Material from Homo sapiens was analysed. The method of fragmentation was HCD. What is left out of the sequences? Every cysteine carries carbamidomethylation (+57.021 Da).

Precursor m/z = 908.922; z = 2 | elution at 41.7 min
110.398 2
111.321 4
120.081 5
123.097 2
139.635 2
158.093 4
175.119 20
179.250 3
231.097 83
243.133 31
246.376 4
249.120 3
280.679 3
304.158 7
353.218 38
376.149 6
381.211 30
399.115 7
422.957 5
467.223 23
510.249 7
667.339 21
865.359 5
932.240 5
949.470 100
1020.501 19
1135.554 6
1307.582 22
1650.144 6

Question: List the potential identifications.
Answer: (pyro)-QGVLEGDDAPGQSLYER
Probability: 0.99

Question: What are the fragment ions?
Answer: 175.12 y1, 304.16 y2, 467.22 y3, 667.34 y5, 949.47 y8, 1020.50 y9, 1307.58 y12, 381.21 b4, 510.25 b5, 158.09 y1-NH3, 353.22 a4, 243.13 internal-LE

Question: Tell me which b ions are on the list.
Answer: b4 and b5.

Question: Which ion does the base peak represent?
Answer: m/z 949.470 is identified as y8, representing the last 8 residues (PGQSLYER), charge 1+.

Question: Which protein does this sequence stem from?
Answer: Inactive peptidyl-prolyl cis-trans isomerase FKBP6 (FKBP6, O75344), residues 8 to 24.

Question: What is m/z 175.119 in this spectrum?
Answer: The peak at m/z 175.119 belongs to y1, i.e. the last residue (R), charge 1+.